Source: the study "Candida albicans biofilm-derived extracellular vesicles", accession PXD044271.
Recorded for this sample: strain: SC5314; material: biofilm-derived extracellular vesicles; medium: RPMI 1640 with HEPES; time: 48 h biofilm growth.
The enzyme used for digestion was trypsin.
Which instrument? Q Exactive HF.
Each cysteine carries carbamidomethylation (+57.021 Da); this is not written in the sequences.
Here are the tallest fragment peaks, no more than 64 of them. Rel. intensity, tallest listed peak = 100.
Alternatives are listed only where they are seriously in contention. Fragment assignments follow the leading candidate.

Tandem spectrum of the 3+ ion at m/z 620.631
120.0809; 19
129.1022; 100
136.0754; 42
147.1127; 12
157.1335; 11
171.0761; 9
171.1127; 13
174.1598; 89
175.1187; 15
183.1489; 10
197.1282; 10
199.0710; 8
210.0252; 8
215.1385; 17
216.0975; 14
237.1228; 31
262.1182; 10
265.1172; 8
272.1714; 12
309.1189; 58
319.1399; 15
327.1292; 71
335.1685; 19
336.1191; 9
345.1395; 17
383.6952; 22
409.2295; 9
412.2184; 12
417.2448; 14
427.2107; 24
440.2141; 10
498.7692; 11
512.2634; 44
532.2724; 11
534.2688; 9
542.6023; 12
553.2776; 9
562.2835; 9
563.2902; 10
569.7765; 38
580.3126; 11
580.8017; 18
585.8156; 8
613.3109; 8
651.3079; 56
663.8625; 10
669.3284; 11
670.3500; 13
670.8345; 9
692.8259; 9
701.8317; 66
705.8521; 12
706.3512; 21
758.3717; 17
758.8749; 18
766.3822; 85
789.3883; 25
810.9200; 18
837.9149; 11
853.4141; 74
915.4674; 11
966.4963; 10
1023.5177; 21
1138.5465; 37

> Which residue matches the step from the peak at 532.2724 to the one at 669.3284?
The gap equals 137.0560 and corresponds to histidine (H), which has a residue mass of 137.0589.

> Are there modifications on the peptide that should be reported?
No modification to report.

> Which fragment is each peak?
175.1187 is y1 +R | 417.2448 is y3 +IE | 532.2724 is y4 +D | 669.3284 is y5 +H | 335.1685 is y5++ | 766.3822 is y6 +P | 383.6952 is y6++ | 853.4141 is y7 +S | 427.2107 is y7++ | 966.4963 is y8 +L | 1023.5177 is y9 +G | 512.2634 is y9++ | 1138.5465 is y10 +D | 569.7765 is y10++ | 651.3079 is y11++ +Y | 701.8317 is y12++ +T | 758.3717 is y13++ +I | 345.1395 is b3 +ESQ | 692.8259 is y12-H2O++ | 199.0710 is b2-H2O | 327.1292 is b3-H2O | 440.2141 is b4-H2O | 171.1127 is internal GL | 197.1282 is internal IT-H2O | 215.1385 is internal IT | 216.0975 is internal SQ | 237.1228 is internal TY-CO | 265.1172 is internal TY | 336.1191 is internal YDG | 136.0754 is imm Y | 758.8749 is y13++ isotope

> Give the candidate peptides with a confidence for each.
ESQITYDGLSPHDIER 99%

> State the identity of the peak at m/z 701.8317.
m/z 701.8317 is assigned as y12++, that is, the last 12 residues (TYDGLSPHDIER), charge 2+.

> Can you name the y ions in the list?
y1, y3, y4, y5, y6, y7, y8, y9, y10, y11, y12 and y13.